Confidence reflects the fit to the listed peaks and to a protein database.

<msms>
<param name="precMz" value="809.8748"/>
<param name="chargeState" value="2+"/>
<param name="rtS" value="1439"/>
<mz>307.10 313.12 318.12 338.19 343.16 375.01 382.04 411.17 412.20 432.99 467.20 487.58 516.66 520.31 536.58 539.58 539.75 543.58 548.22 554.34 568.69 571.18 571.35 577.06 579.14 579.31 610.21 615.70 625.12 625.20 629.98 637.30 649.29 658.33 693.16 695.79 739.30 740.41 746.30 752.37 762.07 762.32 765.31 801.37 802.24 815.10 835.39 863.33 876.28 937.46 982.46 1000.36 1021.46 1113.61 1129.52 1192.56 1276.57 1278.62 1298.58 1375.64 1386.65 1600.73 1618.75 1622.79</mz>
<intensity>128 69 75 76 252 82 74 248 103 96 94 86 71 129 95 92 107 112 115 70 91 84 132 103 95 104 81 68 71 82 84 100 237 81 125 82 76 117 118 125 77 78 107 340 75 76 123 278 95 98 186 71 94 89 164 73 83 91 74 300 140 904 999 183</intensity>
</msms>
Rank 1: QDVFFDM(+15.99)EAYLPK (confidence 90%)
Elemental formula: C75H107N15O23S | Calculated monoisotopic mass: 1617.7385 Da | Intensity explained: 17% | Backbone bonds with an ion: 5 of 12 | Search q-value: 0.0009 | Protein match: Transmembrane protein 120B (TMEM120B, A0PK00) | Residues: 87-99 | Taxon: Homo sapiens | Order not fixed by the main ion series: Q1-D2, D6-A9, Y10-K13
Annotated peaks:
520.31 y(4)
982.46 y(8)
1129.52 y(9)
1276.57 y(10)
1375.64 y(11)
343.16 b(3)
637.30 b(5)
801.37 parent-NH3++

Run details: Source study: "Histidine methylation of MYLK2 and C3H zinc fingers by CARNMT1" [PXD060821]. Species in the dataset: Caenorhabditis elegans and Homo sapiens. Experimental condition: strain: Flp-In T-REx 293 (HEK293-derived). Enzyme: trypsin. The spectra were recorded on timsTOF Pro.